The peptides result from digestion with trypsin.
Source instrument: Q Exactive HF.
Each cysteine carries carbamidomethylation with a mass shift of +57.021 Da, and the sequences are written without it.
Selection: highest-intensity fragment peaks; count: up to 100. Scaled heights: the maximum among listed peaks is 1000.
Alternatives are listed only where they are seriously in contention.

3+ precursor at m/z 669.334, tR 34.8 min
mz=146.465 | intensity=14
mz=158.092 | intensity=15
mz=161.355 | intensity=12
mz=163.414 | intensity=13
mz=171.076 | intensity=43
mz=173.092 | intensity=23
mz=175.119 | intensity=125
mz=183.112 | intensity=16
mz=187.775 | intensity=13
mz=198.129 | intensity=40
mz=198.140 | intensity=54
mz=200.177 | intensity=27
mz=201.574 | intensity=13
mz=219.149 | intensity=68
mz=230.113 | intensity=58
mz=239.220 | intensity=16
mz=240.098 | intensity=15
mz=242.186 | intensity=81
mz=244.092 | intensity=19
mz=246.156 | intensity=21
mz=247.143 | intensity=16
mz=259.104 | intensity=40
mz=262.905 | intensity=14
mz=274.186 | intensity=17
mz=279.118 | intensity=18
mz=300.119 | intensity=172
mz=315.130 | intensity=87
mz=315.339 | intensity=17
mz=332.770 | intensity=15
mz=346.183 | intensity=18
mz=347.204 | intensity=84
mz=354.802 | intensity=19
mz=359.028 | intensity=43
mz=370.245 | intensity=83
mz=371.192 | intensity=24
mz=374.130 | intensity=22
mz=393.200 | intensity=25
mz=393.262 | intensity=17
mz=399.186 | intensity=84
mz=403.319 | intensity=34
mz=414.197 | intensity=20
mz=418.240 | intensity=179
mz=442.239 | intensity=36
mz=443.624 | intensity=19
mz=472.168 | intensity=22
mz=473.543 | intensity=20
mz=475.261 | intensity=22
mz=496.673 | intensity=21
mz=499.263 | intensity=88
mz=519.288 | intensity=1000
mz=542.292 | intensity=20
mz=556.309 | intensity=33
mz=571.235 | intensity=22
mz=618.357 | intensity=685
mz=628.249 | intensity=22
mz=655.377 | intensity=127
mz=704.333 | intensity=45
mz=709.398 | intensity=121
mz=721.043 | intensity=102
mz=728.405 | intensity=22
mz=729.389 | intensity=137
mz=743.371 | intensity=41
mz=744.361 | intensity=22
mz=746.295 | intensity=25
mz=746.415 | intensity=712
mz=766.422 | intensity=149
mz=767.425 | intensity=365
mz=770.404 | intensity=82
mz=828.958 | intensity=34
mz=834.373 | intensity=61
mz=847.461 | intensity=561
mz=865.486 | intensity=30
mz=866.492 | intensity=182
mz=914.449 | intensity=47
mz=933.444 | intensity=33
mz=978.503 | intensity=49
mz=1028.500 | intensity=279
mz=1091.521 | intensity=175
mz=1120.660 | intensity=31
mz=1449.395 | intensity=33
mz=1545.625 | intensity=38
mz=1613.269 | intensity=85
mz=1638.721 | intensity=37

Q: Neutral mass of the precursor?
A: Neutral mass: 2004.980 Da; formula: (m/z − 1.00728) × 3.

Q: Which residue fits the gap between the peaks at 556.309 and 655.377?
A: Gap: 99.068 | Match: valine (V) | Residue mass: 99.068

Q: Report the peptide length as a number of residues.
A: Peptide length = 19 residues.

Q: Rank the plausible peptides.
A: IKQDAVDSGNMTQVTATAR
Match confidence: 99%

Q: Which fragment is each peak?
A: 158.092 is y(1)-NH3, 173.092 is internal TA, 175.119 is y(1), 230.113 is internal TQ, 242.186 is b(2), 244.092 is internal QD, 246.156 is y(2), 259.104 is internal SGN, 315.130 is internal QDA, 347.204 is y(3), 370.245 is b(3), 374.130 is internal DSGN, 414.197 is internal QDAV, 418.240 is y(4), 519.288 is y(5), 556.309 is b(5), 618.357 is y(6), 655.377 is b(6), 728.405 is y(7)-H2O, 729.389 is y(7)-NH3, 744.361 is b(14)++, 746.415 is y(7), 770.404 is b(7), 847.461 is y(8), 914.449 is b(9), 978.503 is y(9), 1028.500 is b(10)

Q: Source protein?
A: SH2 domain-containing protein (A0A5K4FAP3), residues 1629 to 1647; it is shared, with other genes numbering 1.

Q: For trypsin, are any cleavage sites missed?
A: Missed cleavage count: 1; located after K2.

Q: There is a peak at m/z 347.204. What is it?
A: That's y(3) at m/z 347.204, in other words the last 3 residues (TAR), charge 1+.

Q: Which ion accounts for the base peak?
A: Peak m/z 519.288 -> y(5): the last 5 residues (TATAR), charge 1+.